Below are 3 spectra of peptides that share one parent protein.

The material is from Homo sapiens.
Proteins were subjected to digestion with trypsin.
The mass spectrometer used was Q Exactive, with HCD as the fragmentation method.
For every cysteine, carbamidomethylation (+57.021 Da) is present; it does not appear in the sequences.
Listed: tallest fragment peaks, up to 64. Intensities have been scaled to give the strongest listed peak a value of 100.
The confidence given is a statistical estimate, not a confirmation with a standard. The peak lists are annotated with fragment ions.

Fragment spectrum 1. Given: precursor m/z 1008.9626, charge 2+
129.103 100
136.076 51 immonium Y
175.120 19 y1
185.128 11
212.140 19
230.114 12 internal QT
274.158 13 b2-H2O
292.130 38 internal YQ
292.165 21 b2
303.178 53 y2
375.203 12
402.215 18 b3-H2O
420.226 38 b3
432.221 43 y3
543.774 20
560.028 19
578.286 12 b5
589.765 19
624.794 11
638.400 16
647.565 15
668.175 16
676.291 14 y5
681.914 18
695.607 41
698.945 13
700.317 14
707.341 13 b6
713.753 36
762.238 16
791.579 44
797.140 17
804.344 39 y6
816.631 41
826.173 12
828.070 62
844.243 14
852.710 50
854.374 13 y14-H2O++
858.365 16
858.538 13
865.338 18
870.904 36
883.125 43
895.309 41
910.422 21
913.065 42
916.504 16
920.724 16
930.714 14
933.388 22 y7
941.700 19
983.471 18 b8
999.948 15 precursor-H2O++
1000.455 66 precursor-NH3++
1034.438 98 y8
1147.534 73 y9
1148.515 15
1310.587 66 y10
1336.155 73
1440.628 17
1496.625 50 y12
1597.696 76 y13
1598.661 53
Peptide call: KYQTGEYLTEQEDEQR
Confidence: 99%
Lower-ranked matches: nothing close

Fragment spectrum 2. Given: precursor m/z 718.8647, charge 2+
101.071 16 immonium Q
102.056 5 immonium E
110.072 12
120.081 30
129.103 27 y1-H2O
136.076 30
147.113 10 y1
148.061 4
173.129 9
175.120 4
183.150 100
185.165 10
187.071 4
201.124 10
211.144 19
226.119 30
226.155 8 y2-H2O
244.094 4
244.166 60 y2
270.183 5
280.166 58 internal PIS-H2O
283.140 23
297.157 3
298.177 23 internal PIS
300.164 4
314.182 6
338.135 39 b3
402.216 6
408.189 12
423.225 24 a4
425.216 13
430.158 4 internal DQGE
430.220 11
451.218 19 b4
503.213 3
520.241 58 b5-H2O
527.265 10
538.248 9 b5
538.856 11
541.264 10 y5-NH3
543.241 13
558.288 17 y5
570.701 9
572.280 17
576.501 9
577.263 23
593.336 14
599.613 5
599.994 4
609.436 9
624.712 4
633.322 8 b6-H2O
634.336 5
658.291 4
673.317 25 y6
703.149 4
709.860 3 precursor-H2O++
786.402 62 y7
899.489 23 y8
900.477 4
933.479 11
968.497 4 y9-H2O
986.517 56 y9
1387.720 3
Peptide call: [Gln->pyro-Glu]-QEPISIIDQGEPK
Confidence: 90%
Lower-ranked matches: nothing close

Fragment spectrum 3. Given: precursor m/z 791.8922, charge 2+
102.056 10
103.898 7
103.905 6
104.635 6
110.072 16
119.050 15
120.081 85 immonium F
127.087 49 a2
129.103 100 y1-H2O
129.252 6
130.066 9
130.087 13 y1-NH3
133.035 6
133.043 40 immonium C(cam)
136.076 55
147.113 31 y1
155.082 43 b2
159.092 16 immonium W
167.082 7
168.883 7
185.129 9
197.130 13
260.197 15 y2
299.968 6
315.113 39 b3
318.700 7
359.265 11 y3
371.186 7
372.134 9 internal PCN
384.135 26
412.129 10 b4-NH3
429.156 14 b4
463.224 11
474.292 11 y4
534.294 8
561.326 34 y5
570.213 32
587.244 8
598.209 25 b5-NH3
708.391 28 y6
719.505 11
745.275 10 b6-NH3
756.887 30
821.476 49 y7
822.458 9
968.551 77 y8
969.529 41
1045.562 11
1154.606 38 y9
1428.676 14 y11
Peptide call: GPCNWFLFSDVLK
Confidence: 99%
Lower-ranked matches: nothing close

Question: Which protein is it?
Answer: BCL-6 corepressor-like protein 1 (BCORL1, Q5H9F3).